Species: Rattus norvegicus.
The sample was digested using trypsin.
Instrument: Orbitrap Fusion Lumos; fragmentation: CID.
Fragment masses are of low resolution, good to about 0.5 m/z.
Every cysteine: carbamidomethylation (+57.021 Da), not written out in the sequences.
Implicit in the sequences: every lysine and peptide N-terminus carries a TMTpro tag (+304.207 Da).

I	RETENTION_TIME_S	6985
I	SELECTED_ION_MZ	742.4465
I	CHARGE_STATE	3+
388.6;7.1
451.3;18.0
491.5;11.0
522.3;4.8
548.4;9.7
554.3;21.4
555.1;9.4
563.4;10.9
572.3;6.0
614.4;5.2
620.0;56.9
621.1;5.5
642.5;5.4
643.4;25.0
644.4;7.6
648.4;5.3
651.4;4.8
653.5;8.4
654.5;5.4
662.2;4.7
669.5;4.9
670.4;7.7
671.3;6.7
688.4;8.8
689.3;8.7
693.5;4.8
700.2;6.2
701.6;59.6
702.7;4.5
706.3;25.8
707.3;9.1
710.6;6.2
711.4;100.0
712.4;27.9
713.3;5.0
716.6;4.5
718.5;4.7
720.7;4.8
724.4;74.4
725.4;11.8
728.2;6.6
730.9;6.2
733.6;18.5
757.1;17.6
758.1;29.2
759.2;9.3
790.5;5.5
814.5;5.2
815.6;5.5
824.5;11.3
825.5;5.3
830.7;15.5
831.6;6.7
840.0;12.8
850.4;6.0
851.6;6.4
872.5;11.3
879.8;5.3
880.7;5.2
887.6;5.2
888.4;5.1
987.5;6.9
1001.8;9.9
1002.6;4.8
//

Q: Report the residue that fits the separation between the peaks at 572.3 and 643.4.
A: Observed 71.1, residue mass 71.0, matched to alanine (A).

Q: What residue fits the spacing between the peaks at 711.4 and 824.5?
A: The gap amounts to 113.1; the matching residue is leucine or isoleucine (L/I) at residue mass 113.1.

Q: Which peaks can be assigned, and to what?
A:
- 451.3: y1 +K
- 614.4: y2 +Y
- 711.4: y3 +P
- 824.5: y4 +L
- 987.5: y5 +Y
- 572.3: b3 +GPL
- 643.4: b4 +A
- 491.5: b7^2+ +PQI
- 563.4: b9^2+ +SG
- 620.0: b10^2+ +L
- 701.6: b11^2+ +Y
- 758.1: b12^2+ +L
- 554.3: b3-H2O or b9-H2O^2+
- 644.4: b4 iso1
- 712.4: y3 iso1
- 825.5: y4 iso1

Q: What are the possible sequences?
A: {"GPLAPQISGLYLPYK": 0.99}

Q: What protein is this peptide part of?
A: 5'-nucleotidase (Nt5e, P21588), residues 150 to 164.

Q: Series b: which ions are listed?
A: b3, b4, b7, b9, b10, b11 and b12.